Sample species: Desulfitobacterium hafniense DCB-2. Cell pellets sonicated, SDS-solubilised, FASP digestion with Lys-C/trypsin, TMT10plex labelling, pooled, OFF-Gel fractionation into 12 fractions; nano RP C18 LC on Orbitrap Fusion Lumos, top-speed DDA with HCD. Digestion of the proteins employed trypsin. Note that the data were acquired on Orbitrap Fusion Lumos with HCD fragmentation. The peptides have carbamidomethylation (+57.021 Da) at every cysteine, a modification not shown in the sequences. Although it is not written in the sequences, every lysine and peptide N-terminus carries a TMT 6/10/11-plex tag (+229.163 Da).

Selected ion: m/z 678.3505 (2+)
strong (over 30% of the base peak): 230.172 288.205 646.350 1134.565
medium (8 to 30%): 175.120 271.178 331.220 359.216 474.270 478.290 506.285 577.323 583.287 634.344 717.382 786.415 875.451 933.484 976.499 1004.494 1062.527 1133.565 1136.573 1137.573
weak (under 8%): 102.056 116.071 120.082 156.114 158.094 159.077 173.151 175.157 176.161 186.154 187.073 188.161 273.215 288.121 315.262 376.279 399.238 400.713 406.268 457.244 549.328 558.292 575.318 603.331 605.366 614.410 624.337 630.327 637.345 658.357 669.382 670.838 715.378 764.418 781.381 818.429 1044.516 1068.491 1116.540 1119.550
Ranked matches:
- EFAGM[Oxidation]TGEIR (99%)
Elemental formula: C55[13C]4H95N14[15N]O19S
Explained intensity: 70%
Source protein: ABC transporter related (Dhaf_2849, B8FXF3)
Organism: Desulfitobacterium hafniense
Order not shown by the fragments: G7-E8
What each peak is:
E immonium 102.056
F immonium 120.082
y1-NH3 158.094
y1 175.120
whole tag 230.172
y2-NH3 271.178
internal TGE 288.121
y2 288.205
a1 331.220
b1 359.216
y3-H2O 399.238
y4-NH3 457.244
y4 474.270
a2 478.290
b2 506.285
a3 549.328
y5-NH3 558.292
y5 575.318
b3 577.323
b4 634.344
prec-CH4SO++ 646.350
y6-CH4SO 658.357
y7-CH4SO 715.378
b5-CH4SO 717.382
b5 781.381
y8-CH4SO 786.415
b6-CH4SO 818.429
b7-CH4SO 875.451
y9-CH4SO 933.484
b8-CH4SO 1004.494
b8 1068.491